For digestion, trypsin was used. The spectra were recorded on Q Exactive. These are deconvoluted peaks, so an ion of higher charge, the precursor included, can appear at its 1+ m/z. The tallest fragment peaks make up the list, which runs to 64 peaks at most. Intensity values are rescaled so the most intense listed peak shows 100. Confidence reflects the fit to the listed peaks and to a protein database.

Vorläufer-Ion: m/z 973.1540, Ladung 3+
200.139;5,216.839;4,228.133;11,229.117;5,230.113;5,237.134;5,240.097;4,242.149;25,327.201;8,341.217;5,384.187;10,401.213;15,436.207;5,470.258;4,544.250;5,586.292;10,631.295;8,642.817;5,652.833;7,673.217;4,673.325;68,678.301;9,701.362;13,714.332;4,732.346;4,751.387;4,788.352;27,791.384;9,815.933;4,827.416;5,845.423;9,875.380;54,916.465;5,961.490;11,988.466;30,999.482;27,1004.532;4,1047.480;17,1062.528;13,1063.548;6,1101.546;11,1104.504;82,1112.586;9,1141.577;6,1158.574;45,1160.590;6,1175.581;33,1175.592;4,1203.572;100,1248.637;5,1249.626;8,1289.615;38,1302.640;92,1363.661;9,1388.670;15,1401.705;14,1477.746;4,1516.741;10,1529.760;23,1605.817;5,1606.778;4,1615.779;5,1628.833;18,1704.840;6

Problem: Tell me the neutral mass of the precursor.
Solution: 2916.440 Da, where the mass equals 3 times (m/z − 1.00728).

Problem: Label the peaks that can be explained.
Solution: 401.213 (y3 +PER); 586.292 (y5 +GQ); 673.325 (y6 +S); 788.352 (y7 +N[Deamidated]); 875.380 (y8 +S); 988.466 (y9 +L); 1101.546 (y10 +L); 1158.574 (y11 +G); 1289.615 (y12 +M); 1388.670 (y13 +V); 1516.741 (y14 +Q); 237.134 (b2 +HV); 631.295 (b6); 732.346 (b7 +T); 845.423 (b8 +L); 1047.480 (b10 +SD); 1104.504 (b11 +G); 1203.572 (b12 +V); 1302.640 (b13 +V); 1401.705 (b14 +V); 701.362 (b14(2+)); 1529.760 (b15 +Q); 1628.833 (b16 +V); 384.187 (y3-NH3); 714.332 (b7-H2O); 827.416 (b8-H2O); 642.817 (b13-H2O(2+)); 1363.661 (b27-NH3(2+)); 1175.581 (a12); 200.139 (VQ-CO internal); 228.133 (VQ internal); 327.201 (VVQ internal)

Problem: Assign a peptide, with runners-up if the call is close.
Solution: HVDAHATLSDGVVVQVMGLLSN[Deamidated]SGQPER
Posterior probability: 99%

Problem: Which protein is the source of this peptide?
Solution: G3BP stress granule assembly factor 2 (G3bp2, A0ABK0L449), residues 96 to 123.

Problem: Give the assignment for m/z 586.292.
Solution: Peak at m/z 586.292, assigned y5: the last 5 residues (GQPER), charge 1+.

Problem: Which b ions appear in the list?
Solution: b2, b6, b7, b8, b10, b11, b12, b13, b14, b15 and b16.